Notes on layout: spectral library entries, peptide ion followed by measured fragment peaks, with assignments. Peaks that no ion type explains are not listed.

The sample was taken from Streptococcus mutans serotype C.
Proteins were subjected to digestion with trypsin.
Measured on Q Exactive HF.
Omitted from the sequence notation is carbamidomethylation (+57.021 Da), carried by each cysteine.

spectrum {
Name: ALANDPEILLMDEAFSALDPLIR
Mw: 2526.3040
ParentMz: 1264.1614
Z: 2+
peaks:
175.118 8 [y1]
185.128 9 [b2]
227.102 14 [PE internal]
301.114 12 [AND internal]
340.186 13 [PEI internal]
453.269 8 [PEIL internal]
481.311 3 [y4-17]
485.233 9 [b5]
498.339 100 [y4]
613.364 2 [y5]
694.299 3 [b7-17]
711.329 3 [b7]
807.375 3 [b8-17]
824.415 4 [b8]
884.514 7 [y8]
937.496 4 [b9]
1031.590 4 [y9]
1102.617 10 [y10]
1231.654 10 [y11]
1346.677 16 [y12]
1477.738 21 [y13]
1479.722 4 [b14-17]
1590.809 24 [y14]
1703.890 26 [y15]
1816.959 3 [y16]
}
Certainty: 99%

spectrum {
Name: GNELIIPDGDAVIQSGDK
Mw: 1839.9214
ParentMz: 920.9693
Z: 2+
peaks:
172.071 7 [b2]
284.088 4 [b3-17]
301.115 30 [b3]
357.176 4 [NEL internal]
385.136 5 [PDGD internal]
397.172 17 [b4-17]
414.196 35 [b4]
499.283 6 [a5]
510.254 7 [b5-17]
527.278 20 [b5]
534.251 6 [y5]
555.240 6 [PDGDAV internal]
647.332 15 [y6]
817.436 6 [y8]
989.487 12 [y10]
1201.567 100 [y12]
1314.643 19 [y13]
1427.728 4 [y14]
}
Certainty: 99%

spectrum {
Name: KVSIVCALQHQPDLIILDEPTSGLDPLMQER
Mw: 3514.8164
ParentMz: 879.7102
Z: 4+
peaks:
245.076 5 [DE internal]
326.172 4 [PDL internal]
342.203 4 [DLI internal]
432.219 5 [y3]
563.259 12 [y4]
571.270 6 [PTSGLD internal]
573.285 4 [y10(2+)]
672.339 5 [y12(2+)]
738.883 11 [b13(2+)]
773.397 100 [y6]
795.423 28 [b14(2+)]
851.968 26 [b15(2+)]
852.472 30 [b15(2+) M+1]
888.421 27 [y7]
908.513 10 [b16(2+)]
965.044 4 [b17(2+)]
1001.505 6 [y8]
1022.560 5 [b18(2+)]
1058.526 24 [y9]
1087.090 5 [b19(2+)]
1145.564 19 [y10]
1246.601 7 [y11]
1326.654 5 [y12-17]
1343.645 18 [y12]
1476.745 4 [b13]
}
Certainty: 99%

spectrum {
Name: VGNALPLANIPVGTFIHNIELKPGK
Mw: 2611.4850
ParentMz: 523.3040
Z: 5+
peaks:
183.149 18 [LP-28 internal]
186.087 22 [NA internal]
197.128 24 [PV internal]
200.138 21 [NI-28 internal]
204.133 19 [y2]
211.144 17 [LP internal]
228.134 10 [NI internal]
242.186 4 [LK internal]
243.108 20 [GNA internal]
252.109 4 [HN internal]
254.150 13 [PVG internal]
271.140 18 [b3]
282.181 13 [ALP internal]
283.178 10 [y3-18]
288.134 14 [GTF-18 internal]
299.171 4 [NAL internal]
301.186 100 [y3]
306.144 4 [GTF internal]
314.182 5 [a4]
339.165 10 [NIE-18 internal]
342.177 23 [b4]
355.199 5 [PVGT internal]
356.193 11 [GNAL internal]
357.178 11 [NIE internal]
365.195 3 [IHN internal]
396.224 43 [NALP internal]
419.227 3 [GTFI internal]
429.279 16 [y4]
455.260 24 [b5]
470.263 4 [NIEL internal]
509.306 22 [PLANI internal]
518.297 18 [y9(2+)]
535.283 4 [b6-17]
542.361 9 [y5]
550.651 13 [y15(3+)]
552.312 17 [b6]
615.351 9 [PVGTFI internal]
648.374 8 [y11(2+)]
653.403 4 [y6-18]
665.392 13 [b7]
671.415 18 [y6]
698.899 4 [y12(2+)]
718.402 10 [y13-18(2+)]
718.904 16 [y13-17(2+)]
727.411 39 [y13(2+)]
736.426 9 [b8]
767.946 3 [y14-18(2+)]
768.425 4 [y14-17(2+)]
776.942 16 [y14(2+)]
784.488 11 [y7]
825.473 16 [y15(2+)]
833.448 16 [b9-17]
850.481 16 [b9]
898.536 22 [y8]
1035.593 20 [y9]
}
Certainty: 99%